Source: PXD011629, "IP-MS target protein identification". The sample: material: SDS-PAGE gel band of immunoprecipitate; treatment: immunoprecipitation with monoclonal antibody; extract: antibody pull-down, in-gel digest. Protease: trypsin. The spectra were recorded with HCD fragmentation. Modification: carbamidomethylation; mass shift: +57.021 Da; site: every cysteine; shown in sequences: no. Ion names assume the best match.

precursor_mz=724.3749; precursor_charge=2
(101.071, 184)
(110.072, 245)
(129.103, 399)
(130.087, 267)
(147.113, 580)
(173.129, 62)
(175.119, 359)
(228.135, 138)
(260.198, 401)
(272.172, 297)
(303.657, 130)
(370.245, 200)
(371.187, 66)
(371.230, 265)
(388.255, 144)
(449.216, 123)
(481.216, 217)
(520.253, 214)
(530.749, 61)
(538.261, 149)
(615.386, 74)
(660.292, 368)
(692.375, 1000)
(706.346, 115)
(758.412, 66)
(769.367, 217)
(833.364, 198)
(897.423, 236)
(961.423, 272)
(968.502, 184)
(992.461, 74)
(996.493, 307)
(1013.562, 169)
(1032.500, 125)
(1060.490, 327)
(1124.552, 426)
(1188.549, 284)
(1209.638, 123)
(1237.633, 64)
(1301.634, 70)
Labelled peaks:
mz,ion
147.113,y1 +K
260.198,y2 +I
388.255,y3 +Q
615.386,y5 +QV
1013.562,y9
833.364,b7
961.423,b8 +Q
481.216,b8++
1060.490,b9 +V
530.749,b9++
1188.549,b10 +Q
1301.634,b11 +I
129.103,y1-H2O
130.087,y1-NH3
370.245,y3-H2O
371.230,y3-NH3
371.187,b3-CH4SO
769.367,b7-CH4SO
897.423,b8-CH4SO
996.493,b9-CH4SO
1124.552,b10-CH4SO
1237.633,b11-CH4SO
1032.500,a9
692.375,parent-CH4SO++
101.071,immonium Q
Best candidate: MM[+15.9949]RPVSDQVQIK
Estimated confidence: about even
Not ruled out: M[+15.9949]MRPVSDQVQIK (about even)
Protein: PAT complex subunit CCDC47 (CCDC47, Q96A33)
Location: 237-248
Species: Homo sapiens
Measured neutral mass: 1446.735 Da